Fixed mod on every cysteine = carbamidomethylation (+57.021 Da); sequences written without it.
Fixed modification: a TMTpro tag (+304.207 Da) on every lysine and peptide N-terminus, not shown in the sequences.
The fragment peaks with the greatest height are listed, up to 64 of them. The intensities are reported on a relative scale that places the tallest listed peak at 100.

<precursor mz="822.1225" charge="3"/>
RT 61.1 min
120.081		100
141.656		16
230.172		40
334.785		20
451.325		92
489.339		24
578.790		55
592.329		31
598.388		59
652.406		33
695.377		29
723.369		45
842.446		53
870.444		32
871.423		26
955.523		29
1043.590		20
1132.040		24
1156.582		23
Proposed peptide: AESMFTNAVQILEQFK
Match confidence: 0.90
Chemical formula: C99[13C]14H180N22[15N]4O32S; Error: +5.2 ppm; Explained intensity: 62%; Cleavages seen: 6 of 15; From protein: GPI ethanolamine phosphate transferase 1 (Pign, Q9R1S3); Protein positions: 357-372
Assigned peaks:
120.08,imm F
451.33,y1
592.33,b3
598.39,y2
695.38,a4
723.37,b4
842.45,a5
870.44,b5
1156.58,b8

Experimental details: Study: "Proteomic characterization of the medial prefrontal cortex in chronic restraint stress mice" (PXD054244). In terms of species, the sample is from Mus musculus. Recorded for this sample: material: medial prefrontal cortex. Cleavage enzyme: trypsin. Acquisition instrument: Orbitrap Fusion Lumos.